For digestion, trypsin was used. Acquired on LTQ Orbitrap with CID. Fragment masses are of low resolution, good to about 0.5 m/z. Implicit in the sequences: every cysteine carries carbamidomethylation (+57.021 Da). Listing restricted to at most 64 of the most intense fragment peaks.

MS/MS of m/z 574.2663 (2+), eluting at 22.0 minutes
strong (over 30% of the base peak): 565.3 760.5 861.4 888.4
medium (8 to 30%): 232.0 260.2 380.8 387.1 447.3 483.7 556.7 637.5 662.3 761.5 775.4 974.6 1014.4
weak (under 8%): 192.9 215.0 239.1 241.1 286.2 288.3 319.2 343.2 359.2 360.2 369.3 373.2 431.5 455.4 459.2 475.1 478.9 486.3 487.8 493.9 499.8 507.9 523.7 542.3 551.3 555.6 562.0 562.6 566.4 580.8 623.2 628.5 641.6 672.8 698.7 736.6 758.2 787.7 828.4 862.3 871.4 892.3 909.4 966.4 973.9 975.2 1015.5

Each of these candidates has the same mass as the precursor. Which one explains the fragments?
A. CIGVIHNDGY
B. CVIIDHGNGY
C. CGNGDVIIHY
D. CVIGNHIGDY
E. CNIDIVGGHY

Answer: B (CVIIDHGNGY). Series b and y, matched ions: 7 for A, 13 for B, 4 for C, 8 for D and 6 for E.

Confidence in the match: firm
Labelled peaks: 232.0: a2, 239.1: y2, 260.2: b2, 373.2: b3, 483.7: b9++, 486.3: b4, 565.3: parent-H2O++, 662.3: y6, 775.4: y7, 871.4: y8-NH3, 888.4: y8, 909.4: b8, 966.4: b9